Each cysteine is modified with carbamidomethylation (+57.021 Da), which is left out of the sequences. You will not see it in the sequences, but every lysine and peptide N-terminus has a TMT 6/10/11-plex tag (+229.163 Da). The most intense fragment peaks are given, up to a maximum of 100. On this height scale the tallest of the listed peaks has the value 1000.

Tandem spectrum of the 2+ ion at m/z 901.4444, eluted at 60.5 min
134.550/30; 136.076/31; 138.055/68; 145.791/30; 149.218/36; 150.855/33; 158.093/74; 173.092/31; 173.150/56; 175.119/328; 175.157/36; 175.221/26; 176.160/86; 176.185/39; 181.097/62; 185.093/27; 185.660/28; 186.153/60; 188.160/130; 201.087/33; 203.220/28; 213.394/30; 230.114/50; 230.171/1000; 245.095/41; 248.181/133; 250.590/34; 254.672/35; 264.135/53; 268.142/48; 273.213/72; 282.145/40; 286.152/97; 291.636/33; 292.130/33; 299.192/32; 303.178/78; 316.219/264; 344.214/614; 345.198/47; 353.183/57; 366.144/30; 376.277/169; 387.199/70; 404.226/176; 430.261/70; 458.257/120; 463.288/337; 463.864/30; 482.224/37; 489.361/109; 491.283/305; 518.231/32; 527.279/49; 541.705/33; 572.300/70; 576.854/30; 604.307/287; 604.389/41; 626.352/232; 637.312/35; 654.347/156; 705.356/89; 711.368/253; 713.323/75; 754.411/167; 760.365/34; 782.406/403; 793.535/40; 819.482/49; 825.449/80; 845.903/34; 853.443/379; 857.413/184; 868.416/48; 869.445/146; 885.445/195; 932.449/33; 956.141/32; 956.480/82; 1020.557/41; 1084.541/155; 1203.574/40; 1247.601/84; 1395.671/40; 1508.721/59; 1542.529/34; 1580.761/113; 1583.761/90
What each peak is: 230.171 [tag ion], 344.214 [b1], 782.406 [b5], 853.443 [b6], 463.288 [a2], 175.119 [y1], 491.283 [b2], 604.307 [y5], 316.219 [a1], 711.368 [b4], 626.352 [a3], 885.445 [y8-CH4SO], 404.226 [y3], 754.411 [a5], 654.347 [b3], 1084.541 [y11-CH4SO], 869.445 [p-CH4SO 2+], 286.152 [y2-NH3], 705.356 [y6], 1247.601 [y12-CH4SO], 956.480 [y9-CH4SO], 825.449 [a6], 303.178 [y2], 158.093 [y1-NH3], 387.199 [y3-NH3], 230.114 [internal TQ], 245.095 [internal PM[Oxidation]], 292.130 [internal YGA], 201.087 [internal AE], 173.092 [internal TA], 136.076 [Imm-Y]
ID: NFYGAAPM[Oxidation]TAETQR
Certainty: 99%
Formula: C75[13C]4H121N20[15N]O25S
Monoisotopic mass: 1800.8668 Da
Error: +4.1 ppm
Cleavages seen: 11 of 13
Source protein: Long-chain-fatty-acid--CoA ligase ACSBG1 (Acsbg1, Q99PU5)
Organism: Mus musculus
Precursor neutral mass: 1800.874 Da
Order taken from the database: P7-M8, A10-E11

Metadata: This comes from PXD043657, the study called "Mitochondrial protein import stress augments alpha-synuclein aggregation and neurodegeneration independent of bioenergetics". Taxonomy: Mus musculus. Experimental condition: material: spinal cord, Triton X-100 insoluble fraction; extract: 0.5% Triton X-100 insoluble fraction. The peptides come from proteins digested with trypsin. Instrument of acquisition: Orbitrap Fusion Lumos.